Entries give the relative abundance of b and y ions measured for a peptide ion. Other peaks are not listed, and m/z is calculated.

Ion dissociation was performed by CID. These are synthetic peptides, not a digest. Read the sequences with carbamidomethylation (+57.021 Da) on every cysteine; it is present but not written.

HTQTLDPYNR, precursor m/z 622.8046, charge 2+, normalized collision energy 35
175.119:1 y1
239.114:6 b2
289.162:1 y2
367.172:1 b3
389.198:1 y6(2+)
397.196:1 b7(2+)
439.722:1 y7(2+)
452.225:1 y3
468.220:1 b4
503.751:1 y8(2+)
535.749:1 b9(2+)
549.278:100 y4
554.275:3 y9(2+)
581.304:4 b5
664.305:7 y5
696.331:65 b6
777.389:3 y6
793.384:1 b7
878.437:9 y7
956.447:1 b8
1006.495:17 y8
1070.490:1 b9
1107.543:6 y9

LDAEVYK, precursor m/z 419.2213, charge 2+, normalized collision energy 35
147.113:3 y1
229.118:39 b2
269.647:1 y4(2+)
300.155:4 b3
305.166:1 y5(2+)
310.176:6 y2
362.679:1 y6(2+)
409.245:8 y3
429.198:2 b4
528.266:2 b5
538.287:9 y4
609.324:100 y5
691.330:3 b6
724.351:39 y6

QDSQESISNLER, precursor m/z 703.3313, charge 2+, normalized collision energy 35
244.093:4 b2
304.162:9 y2
331.125:4 b3
366.206:1 y6(2+)
417.246:13 y3
459.183:5 b4
474.243:1 y8(2+)
531.289:21 y4
538.273:5 y9(2+)
581.789:3 y10(2+)
588.226:13 b5
618.321:100 y5
639.302:68 y11(2+)
675.258:32 b6
731.405:26 y6
788.342:7 b7
818.437:63 y7
875.374:3 b8
947.479:35 y8
989.417:3 b9
1075.538:7 y9
1102.501:2 b10
1162.570:14 y10
1231.544:5 b11
1277.597:3 y11

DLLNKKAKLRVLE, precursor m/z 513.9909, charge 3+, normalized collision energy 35
148.060:1 y1
229.118:11 b2
261.145:1 y2
292.674:1 b5(2+)
315.203:1 y5(2+)
342.202:5 b3
356.721:1 b6(2+)
360.213:1 y3
379.250:3 y6(2+)
392.240:1 b7(2+)
414.769:8 y7(2+)
456.245:22 b4
456.287:22 b8(2+)
478.816:7 y8(2+)
512.829:1 b9(2+)
516.314:2 y4
542.864:7 y9(2+)
599.885:37 y10(2+)
629.398:19 y5
640.414:5 b11(2+)
656.427:100 y11(2+)
696.956:20 b12(2+)
712.435:4 b6
757.493:7 y6
783.472:2 b7
828.530:9 y7
911.567:1 b8
956.625:4 y8
1024.651:1 b9
1084.720:1 y9

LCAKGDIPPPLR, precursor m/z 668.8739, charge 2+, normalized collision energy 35
274.122:8 b2
288.203:2 y2
323.155:1 b6(2+)
345.159:10 b3
379.697:1 b7(2+)
385.256:2 y3
404.240:1 y7(2+)
428.223:2 b8(2+)
473.254:5 b4
482.309:11 y4
496.798:9 y9(2+)
525.276:1 b10(2+)
530.276:4 b5
532.317:16 y10(2+)
579.361:100 y5
581.818:5 b11(2+)
612.332:16 y11(2+)
645.302:27 b6
692.445:28 y6
758.387:47 b7
807.472:8 y7
855.439:5 b8
864.494:52 y8
952.492:2 b9
992.589:8 y9
1049.545:2 b10
1063.626:13 y10
1162.629:10 b11
1223.656:1 y11

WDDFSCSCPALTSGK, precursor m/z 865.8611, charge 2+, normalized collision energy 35
291.166:10 y3
302.114:1 b2
392.214:26 y4
417.140:11 b3
417.213:11 y8(2+)
505.298:11 y5
564.209:5 b4
576.335:6 y6
584.260:5 y11(2+)
651.241:4 b5
673.388:63 y7
715.308:8 y13(2+)
772.821:2 y14(2+)
811.272:18 b6
833.419:100 y8
898.304:17 b7
920.451:35 y9
1058.334:20 b8
1080.481:31 y10
1167.513:47 y11
1226.424:5 b10
1314.582:8 y12
1339.508:25 b11
1429.609:10 y13
1440.556:4 b12
1527.588:3 b13
1544.636:2 y14
1584.609:6 b14

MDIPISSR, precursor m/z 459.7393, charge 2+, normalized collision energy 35
175.119:2 y1
247.075:19 b2
262.151:2 y2
280.164:4 y5(2+)
336.706:15 y6(2+)
349.183:4 y3
360.159:45 b3
559.320:100 y5
570.296:3 b5
657.328:1 b6
672.404:11 y6
744.360:1 b7
787.431:9 y7

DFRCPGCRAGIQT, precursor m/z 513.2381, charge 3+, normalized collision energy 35
210.106:1 b3(2+)
248.124:3 y2
263.103:2 b2
290.121:1 b4(2+)
323.188:1 y6(2+)
338.647:1 b5(2+)
361.208:1 y3
367.158:4 b6(2+)
403.203:1 y7(2+)
418.230:1 y4
419.204:1 b3
447.173:2 b7(2+)
480.240:4 y9(2+)
489.267:3 y5
525.224:4 b8(2+)
560.742:4 b9(2+)
579.234:3 b4
589.253:13 b10(2+)
638.306:5 y11(2+)
645.795:100 b11(2+)
676.287:1 b5
709.824:69 b12(2+)
733.309:1 b6
805.398:1 y7
862.420:1 y8
893.339:1 b7
959.473:1 y9
1049.440:1 b8
1177.499:1 b10

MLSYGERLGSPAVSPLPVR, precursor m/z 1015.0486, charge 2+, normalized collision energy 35
332.164:2 b3
371.240:9 y3
468.287:1 y9(2+)
484.324:3 y4
495.227:1 b4
504.253:1 b9(2+)
540.314:3 y11(2+)
552.249:2 b5
581.377:25 y5
596.295:2 b11(2+)
596.856:2 y12(2+)
668.409:43 y6
674.907:100 y13(2+)
681.291:4 b6
681.348:4 b13(2+)
724.864:5 b14(2+)
739.428:10 y14(2+)
767.477:22 y7
767.939:22 y15(2+)
829.932:5 b16(2+)
837.392:40 b7
838.515:17 y8
849.470:18 y16(2+)
878.459:6 b17(2+)
892.986:21 y17(2+)
935.567:83 y9
949.528:12 y18(2+)
1007.498:41 b9
1022.599:17 y10
1079.621:65 y11
1094.530:26 b10
1191.583:3 b11
1192.705:69 y12
1262.620:13 b12
1348.806:4 y13
1361.688:42 b13
1448.720:31 b14
1477.849:1 y14
1534.870:1 y15
1545.773:3 b15
1658.857:46 b16
1697.933:2 y16
1755.910:3 b17
1784.965:1 y17
1854.978:24 b18

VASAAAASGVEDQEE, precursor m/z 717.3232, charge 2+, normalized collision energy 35
258.145:4 b3
277.103:8 y2
329.182:4 b4
400.219:14 b5
405.162:5 y3
471.256:38 b6
520.189:25 y4
542.293:54 b7
629.325:26 b8
649.231:77 y5
686.347:14 b9
748.300:8 y6
785.415:73 b10
805.321:51 y7
892.353:100 y8
914.458:39 b11
963.390:65 y9
1029.485:11 b12
1034.427:26 y10
1105.464:10 y11
1157.543:27 b13
1176.501:7 y12
1263.534:1 y13
1286.586:18 b14

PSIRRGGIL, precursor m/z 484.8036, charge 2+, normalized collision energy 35
185.092:6 b2
245.186:5 y2
258.169:2 y5(2+)
298.176:1 b3
305.693:12 b5(2+)
334.204:4 b6(2+)
336.219:7 y6(2+)
359.229:3 y4
362.714:25 b7(2+)
392.761:21 y7(2+)
419.256:100 b8(2+)
436.277:14 y8(2+)
454.277:33 b4
515.330:10 y5
610.378:4 b5
667.400:1 b6
671.431:3 y6
724.421:5 b7
784.515:2 y7
837.505:10 b8
871.547:1 y8

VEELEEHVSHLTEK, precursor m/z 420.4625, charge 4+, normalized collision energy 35
138.581:1 y2(2+)
147.113:8 y1
189.105:1 y3(2+)
229.118:100 b2
245.647:10 y4(2+)
276.155:3 y2
314.177:4 y5(2+)
317.507:10 y8(3+)
358.161:21 b3
377.203:20 y3
397.188:19 b10(3+)
403.535:12 y10(3+)
433.698:2 b7(2+)
434.882:7 b11(3+)
468.565:23 b12(3+)
471.245:3 b4
483.232:4 b8(2+)
490.287:18 y4
511.579:21 b13(3+)
527.258:27 y13(3+)
540.278:30 y9(2+)
595.278:41 b10(2+)
600.288:8 b5
604.799:71 y10(2+)
627.346:4 y5
651.820:1 b11(2+)
661.341:52 y11(2+)
702.344:1 b12(2+)
714.378:5 y6
725.862:5 y12(2+)
729.330:1 b6
766.865:1 b13(2+)
790.384:1 y13(2+)
813.446:2 y7
866.389:1 b7
950.505:1 y8
965.457:1 b8
1052.490:1 b9